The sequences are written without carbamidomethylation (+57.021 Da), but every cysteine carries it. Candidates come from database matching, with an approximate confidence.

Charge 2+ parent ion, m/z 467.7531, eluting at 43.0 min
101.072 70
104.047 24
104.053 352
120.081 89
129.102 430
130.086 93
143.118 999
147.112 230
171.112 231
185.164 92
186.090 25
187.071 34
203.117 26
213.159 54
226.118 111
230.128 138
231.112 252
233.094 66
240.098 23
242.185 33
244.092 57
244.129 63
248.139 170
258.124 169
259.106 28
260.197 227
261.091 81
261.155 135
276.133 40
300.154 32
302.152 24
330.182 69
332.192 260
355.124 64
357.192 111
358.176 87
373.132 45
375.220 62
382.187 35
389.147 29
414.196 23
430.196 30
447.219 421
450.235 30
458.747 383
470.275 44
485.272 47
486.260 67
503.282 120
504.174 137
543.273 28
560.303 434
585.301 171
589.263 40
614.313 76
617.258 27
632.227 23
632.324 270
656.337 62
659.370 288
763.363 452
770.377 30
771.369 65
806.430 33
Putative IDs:
1. QFVIDANK, probability 99%
Modified residues: none
Monoisotopic mass: 933.4920 Da
Mass error: -0.4 ppm
Protein: ERBB-3 BINDING PROTEIN 1 (AXG93_1774s1310, A0A176W361)
Location: 203-210
Protein's organism: Marchantia polymorpha
Neutral mass: 933.492 Da
Stretches of unproven order: Q1-F2
Peak labels: 560.303 = y_5+ | 129.102 = y_1-H2O+ | 447.219 = y_4+ | 458.747 = parent-H2O++ | 659.370 = y_6+ | 332.192 = y_3+ | 147.112 = y_1+ | 585.301 = b_5-H2O+ | 248.139 = a_2+ | 258.124 = b_2-H2O+ | 261.155 = y_2+ | 357.192 = b_3-H2O+ | 130.086 = y_1-NH3+ | 185.164 = internal VI-CO | 120.081 = imm. F | 358.176 = b_3-NH3+ | 101.072 = a_1+ | 771.369 = b_7-NH3+ | 244.129 = y_2-NH3+ | 656.337 = b_6-H2O+ | 213.159 = internal VI | 470.275 = b_4-H2O+ | 276.133 = b_2+ | 187.071 = internal DA | 300.154 = internal IDA | 430.196 = y_4-NH3+ | 770.377 = b_7-H2O+ | 259.106 = b_2-NH3+ | 543.273 = y_5-NH3+ | 414.196 = internal IDAN
Likely also present: GLMEQDLK (2+, m/z 467.24): 171.112 = b_2+ | 260.197 = y_2+ | 302.152 = b_3+ | 375.220 = y_3+ | 503.282 = y_4+ | 632.324 = y_5+ | 763.363 = y_6+

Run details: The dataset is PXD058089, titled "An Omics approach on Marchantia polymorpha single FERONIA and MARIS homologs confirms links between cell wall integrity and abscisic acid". Organism(s): Marchantia polymorpha. Conditions of this sample: run type: fraction series; material: thallus with rhizoids; pooled conditions: Tak-1, Tak-2, Mpfer-1, Mpmri-1; extract: strong cation exchange fractionation; fraction: SCX fraction 6. The proteins were cleaved with trypsin. Instrument = Q Exactive Plus; fragmentation = HCD.